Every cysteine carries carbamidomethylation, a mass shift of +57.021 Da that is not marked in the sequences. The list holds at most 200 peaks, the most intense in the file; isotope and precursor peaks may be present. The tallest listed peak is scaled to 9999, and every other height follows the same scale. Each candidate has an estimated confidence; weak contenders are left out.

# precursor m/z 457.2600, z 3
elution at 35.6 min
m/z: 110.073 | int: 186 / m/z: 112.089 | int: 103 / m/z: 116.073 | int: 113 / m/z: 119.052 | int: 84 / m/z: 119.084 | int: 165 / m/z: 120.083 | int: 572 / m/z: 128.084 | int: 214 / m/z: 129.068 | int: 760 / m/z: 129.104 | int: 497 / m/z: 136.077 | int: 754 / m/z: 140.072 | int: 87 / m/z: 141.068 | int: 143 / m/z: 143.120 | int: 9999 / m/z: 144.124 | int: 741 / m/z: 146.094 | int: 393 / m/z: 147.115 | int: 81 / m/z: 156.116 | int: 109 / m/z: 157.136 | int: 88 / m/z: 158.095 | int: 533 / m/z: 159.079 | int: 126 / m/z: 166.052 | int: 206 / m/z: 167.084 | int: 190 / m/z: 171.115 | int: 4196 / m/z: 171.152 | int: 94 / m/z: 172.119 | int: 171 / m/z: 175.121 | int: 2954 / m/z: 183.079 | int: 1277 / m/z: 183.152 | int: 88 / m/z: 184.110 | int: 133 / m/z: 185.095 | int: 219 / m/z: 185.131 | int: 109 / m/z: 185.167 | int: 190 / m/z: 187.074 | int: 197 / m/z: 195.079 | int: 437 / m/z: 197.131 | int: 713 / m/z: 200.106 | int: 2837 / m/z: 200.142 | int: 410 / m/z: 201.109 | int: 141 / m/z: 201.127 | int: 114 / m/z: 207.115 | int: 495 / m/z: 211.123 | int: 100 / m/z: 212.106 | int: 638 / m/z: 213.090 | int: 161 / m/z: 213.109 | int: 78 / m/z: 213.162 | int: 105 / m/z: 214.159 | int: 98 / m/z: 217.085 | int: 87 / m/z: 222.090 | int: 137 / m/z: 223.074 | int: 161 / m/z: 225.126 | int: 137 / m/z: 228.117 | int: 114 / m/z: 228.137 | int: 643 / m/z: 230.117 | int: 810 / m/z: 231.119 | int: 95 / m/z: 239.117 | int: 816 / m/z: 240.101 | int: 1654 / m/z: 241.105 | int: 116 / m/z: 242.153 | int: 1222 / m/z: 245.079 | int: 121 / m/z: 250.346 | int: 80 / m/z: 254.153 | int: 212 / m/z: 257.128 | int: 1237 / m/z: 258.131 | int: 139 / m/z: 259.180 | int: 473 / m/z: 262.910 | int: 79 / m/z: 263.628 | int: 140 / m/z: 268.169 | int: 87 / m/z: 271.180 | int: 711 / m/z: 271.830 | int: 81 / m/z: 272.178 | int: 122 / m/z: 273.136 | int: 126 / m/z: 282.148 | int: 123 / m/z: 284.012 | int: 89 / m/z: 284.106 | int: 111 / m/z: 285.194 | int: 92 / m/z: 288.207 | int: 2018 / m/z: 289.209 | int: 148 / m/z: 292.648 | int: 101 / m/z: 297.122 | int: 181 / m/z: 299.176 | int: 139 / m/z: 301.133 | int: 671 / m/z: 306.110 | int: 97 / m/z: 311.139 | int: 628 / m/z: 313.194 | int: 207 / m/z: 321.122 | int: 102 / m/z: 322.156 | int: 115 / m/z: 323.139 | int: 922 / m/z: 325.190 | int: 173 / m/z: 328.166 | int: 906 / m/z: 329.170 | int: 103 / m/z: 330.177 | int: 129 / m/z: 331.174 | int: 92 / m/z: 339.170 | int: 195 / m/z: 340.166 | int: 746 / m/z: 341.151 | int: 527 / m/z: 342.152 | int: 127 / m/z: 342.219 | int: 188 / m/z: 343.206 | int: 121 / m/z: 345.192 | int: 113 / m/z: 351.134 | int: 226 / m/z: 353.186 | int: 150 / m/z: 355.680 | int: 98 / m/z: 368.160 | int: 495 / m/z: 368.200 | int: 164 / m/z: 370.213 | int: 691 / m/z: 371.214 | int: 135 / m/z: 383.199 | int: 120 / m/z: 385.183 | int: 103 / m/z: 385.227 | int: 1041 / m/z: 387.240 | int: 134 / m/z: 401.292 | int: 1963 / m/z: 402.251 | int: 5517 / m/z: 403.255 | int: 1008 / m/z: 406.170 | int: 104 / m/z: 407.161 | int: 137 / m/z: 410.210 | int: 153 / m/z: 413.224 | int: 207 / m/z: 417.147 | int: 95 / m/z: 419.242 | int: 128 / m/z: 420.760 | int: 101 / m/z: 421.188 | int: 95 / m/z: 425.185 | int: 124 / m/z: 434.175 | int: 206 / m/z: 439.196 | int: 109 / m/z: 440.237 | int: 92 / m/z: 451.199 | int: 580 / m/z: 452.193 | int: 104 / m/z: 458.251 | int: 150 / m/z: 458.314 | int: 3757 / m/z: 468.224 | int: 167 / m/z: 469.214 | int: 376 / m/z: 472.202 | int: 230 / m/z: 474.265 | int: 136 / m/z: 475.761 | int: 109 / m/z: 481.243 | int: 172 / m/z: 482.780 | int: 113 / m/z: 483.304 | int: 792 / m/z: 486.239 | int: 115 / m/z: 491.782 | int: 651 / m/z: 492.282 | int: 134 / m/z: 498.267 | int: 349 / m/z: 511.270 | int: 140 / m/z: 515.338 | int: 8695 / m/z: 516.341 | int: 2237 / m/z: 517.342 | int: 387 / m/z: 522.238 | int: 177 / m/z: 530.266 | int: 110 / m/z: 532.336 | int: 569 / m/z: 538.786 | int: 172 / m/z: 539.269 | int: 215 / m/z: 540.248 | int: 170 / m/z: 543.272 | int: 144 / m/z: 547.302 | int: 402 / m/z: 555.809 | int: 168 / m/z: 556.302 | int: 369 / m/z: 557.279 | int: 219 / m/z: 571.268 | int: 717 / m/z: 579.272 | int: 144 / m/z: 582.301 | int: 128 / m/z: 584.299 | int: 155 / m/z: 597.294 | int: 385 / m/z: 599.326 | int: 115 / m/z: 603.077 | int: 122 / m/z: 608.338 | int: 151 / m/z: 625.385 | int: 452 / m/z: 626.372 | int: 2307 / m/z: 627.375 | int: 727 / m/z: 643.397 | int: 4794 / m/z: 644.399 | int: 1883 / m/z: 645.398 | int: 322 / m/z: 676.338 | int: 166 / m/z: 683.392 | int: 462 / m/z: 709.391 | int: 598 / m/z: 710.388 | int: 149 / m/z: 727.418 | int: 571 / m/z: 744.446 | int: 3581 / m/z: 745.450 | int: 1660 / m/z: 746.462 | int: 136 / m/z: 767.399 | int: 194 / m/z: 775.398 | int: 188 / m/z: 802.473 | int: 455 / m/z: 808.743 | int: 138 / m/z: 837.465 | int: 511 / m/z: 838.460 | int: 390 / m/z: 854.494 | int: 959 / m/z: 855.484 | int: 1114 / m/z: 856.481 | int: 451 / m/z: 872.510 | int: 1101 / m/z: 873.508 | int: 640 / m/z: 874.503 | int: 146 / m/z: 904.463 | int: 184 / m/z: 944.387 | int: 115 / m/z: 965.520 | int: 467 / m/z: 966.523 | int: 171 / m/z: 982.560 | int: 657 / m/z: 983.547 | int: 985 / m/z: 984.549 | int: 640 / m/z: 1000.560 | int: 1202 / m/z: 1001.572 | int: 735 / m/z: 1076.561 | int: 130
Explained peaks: y1 +R 175.121; y2 +L 288.207; y3 +N 402.251; y4 +L 515.338; y5 +Q 643.397; y6 +T 744.446; y7 +Q 872.510; y8 +Q 1000.560; b2 +GL 171.115; b3 +A 242.153; b4 +Q 370.213; y1-17 158.095; y2-17 271.180; y3-17 385.227; y5-17 626.372; y6-17 727.418; y7-18 854.494; y7-17 855.484; y8-18 982.560; y8-17 983.547; y8-18(2+) 491.782; y9-18(2+) 555.809; y9-17(2+) 556.302; b4-17 353.186; b5-17 481.243; a2 143.120; a3 214.159; a4 342.219; int LA-28 157.136; int LA 185.131; int AQ 200.106; int LN-28 200.142; int QT-18 212.106; int LN 228.137; int QT 230.117; int QQ 257.128; int AQQ 328.166; int QQQT 486.239; Imm-R-17 112.089; a2 iso1 144.124; b2 iso1 172.119; int AQ iso1 201.109; int QT-18 iso1 213.109; int QT iso1 231.119; int QQ iso1 258.131; y2 iso1 289.209; int AQQ iso1 329.170; b4 iso1 371.214; y3 iso1 403.255; y8-18(2+) iso1 492.282; y4 iso1 516.341; y4 iso2 517.342; y5-17 iso1 627.375; y5 iso1 644.399; y5 iso2 645.398; y6 iso1 745.450; y7-17 iso1 856.481; y7 iso1 873.508; y8-17 iso1 984.549; y8 iso1 1001.572
First choice: GLAQQQTQLNLR
Est. probability: 0.99
Next best: none
Modified residues: none
Precursor error: +7.9 ppm
Share of listed intensity explained: 66%
Species: Homo sapiens
Precursor neutral mass: 1368.758 Da
Residues the ladder does not order: G1-L2

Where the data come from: The sample was taken from Homo sapiens. Fragmentation used: HCD.